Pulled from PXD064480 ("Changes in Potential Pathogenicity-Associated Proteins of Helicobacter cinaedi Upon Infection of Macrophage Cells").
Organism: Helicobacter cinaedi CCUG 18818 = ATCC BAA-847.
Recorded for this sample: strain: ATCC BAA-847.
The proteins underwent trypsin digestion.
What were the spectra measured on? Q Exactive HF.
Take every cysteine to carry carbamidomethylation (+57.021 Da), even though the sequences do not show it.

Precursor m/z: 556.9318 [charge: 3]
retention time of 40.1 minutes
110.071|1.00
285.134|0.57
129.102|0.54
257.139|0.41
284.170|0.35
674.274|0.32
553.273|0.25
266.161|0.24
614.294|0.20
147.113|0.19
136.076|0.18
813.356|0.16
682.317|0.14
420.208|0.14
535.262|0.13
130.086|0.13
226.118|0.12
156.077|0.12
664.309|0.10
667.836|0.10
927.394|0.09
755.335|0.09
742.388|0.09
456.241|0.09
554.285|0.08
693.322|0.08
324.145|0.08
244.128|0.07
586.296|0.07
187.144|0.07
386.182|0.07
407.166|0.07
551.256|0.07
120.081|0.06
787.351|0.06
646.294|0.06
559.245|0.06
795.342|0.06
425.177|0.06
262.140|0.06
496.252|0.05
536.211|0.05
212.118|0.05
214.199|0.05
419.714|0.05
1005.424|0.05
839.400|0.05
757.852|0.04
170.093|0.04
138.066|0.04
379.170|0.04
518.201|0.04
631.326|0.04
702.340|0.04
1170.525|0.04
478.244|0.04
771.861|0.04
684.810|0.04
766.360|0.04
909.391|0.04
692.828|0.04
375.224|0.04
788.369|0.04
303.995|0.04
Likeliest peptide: HFTLDKNMEGPDHK, probability 0.99
Modified residues: none
Elemental formula: C72H109N21O23S
Monoisotopic mass: 1667.7726 Da
Precursor mass error: +0.6 ppm
Explained intensity: 71%
Bonds covered: 12 of 13
Taxon: Helicobacter cinaedi
Annotation:
110.071|1.00 imm H
285.134|0.57 b2
129.102|0.54 y1-H2O
257.139|0.41 a2
284.170|0.35 y2
674.274|0.32 ?
553.273|0.25 y5
266.161|0.24 y2-H2O
614.294|0.20 b5
147.113|0.19 y1
136.076|0.18 ?
813.356|0.16 y7
682.317|0.14 y6
420.208|0.14 b7-NH3++
535.262|0.13 y5-H2O
130.086|0.13 y1-NH3
226.118|0.12 ?
156.077|0.12 ?
664.309|0.10 y6-H2O
667.836|0.10 ?
927.394|0.09 y8
755.335|0.09 ?
742.388|0.09 b6
456.241|0.09 ?
554.285|0.08 ?
693.322|0.08 ?
324.145|0.08 ?
244.128|0.07 int. DK
586.296|0.07 a5
187.144|0.07 ?
386.182|0.07 b3
407.166|0.07 int. GPDH
551.256|0.07 precursor-NH3+++
120.081|0.06 imm F
787.351|0.06 ?
646.294|0.06 ?
559.245|0.06 ?
795.342|0.06 y7-H2O
425.177|0.06 ?
262.140|0.06 ?
496.252|0.05 y4
536.211|0.05 ?
212.118|0.05 ?
214.199|0.05 ?
419.714|0.05 b7-H2O++
1005.424|0.05 ?
839.400|0.05 b7-NH3
757.852|0.04 y13-NH3++
170.093|0.04 ?
138.066|0.04 ?
379.170|0.04 ?
518.201|0.04 ?
631.326|0.04 ?
702.340|0.04 ?
1170.525|0.04 y10
478.244|0.04 y4-H2O
771.861|0.04 ?
684.810|0.04 ?
766.360|0.04 y13++
909.391|0.04 y8-H2O
692.828|0.04 y12++
375.224|0.04 ?
788.369|0.04 ?
303.995|0.04 ?